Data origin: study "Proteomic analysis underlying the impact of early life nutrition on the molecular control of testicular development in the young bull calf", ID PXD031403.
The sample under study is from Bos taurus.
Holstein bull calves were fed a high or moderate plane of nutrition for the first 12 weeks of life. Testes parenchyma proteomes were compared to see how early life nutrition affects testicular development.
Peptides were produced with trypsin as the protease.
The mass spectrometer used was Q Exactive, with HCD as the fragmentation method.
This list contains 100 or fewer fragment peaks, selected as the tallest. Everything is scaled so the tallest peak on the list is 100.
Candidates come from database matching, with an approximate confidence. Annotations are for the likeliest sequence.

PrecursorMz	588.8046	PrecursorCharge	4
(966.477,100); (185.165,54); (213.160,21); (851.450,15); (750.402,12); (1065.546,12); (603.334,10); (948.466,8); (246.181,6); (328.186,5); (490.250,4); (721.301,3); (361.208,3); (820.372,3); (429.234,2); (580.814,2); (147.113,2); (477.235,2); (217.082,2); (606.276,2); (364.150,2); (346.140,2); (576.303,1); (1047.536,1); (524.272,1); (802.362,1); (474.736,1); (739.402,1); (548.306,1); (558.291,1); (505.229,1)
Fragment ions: 147.113 y1, 739.402 b7
Suggested sequence: APKVDIDVPDVDVHGPDWHLK 60%; anything else 40%